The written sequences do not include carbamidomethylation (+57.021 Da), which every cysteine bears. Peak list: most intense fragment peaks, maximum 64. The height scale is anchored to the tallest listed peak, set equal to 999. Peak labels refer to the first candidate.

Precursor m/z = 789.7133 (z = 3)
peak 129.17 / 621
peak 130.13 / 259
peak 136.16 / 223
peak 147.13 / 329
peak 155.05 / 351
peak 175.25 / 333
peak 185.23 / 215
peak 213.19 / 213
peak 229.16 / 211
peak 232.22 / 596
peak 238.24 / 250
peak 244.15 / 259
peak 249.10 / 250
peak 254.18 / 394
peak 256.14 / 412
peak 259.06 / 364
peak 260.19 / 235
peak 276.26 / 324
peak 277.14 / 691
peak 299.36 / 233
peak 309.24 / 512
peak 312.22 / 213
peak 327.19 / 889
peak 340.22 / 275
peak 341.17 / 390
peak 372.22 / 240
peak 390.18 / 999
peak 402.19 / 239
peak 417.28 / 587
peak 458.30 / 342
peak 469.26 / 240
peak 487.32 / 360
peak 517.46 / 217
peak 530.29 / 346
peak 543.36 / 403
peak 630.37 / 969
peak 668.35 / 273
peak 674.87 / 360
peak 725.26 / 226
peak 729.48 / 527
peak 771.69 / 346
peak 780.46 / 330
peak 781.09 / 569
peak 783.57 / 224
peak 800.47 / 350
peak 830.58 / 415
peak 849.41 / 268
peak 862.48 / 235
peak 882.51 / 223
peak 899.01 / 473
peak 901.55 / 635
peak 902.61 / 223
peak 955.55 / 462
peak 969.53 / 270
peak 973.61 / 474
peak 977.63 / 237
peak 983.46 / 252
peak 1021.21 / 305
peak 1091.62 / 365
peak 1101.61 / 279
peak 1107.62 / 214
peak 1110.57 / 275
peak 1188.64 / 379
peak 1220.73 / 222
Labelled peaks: 147.13 (y1); 973.61 (y9); 487.32 (y9^2); 1110.57 (y10); 849.41 (y15^2); 899.01 (y16^2); 955.55 (y17^2); 1021.21 (y18^2); 155.05 (b2); 256.14 (b3); 327.19 (b4); 458.30 (b5); 129.17 (y1-H2O); 238.24 (b3-H2O); 882.51 (b9-H2O); 136.16 (imm. Y)
Proposed peptides: {"(+26.02)-AGTAMLVDDYGHHPTEVDATIK": "40%"}

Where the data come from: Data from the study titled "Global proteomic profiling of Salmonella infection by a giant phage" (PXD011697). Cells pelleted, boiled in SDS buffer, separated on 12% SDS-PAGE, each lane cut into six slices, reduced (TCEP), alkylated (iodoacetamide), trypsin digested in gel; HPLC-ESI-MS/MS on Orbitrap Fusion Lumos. The sample: organism: Salmonella enterica serovar Typhimurium; material: cells; medium: M9CA medium with glucose. The peptides result from digestion with trypsin. The peptides were measured on Orbitrap Fusion Lumos. Fragment masses are of low resolution, good to about 0.5 m/z.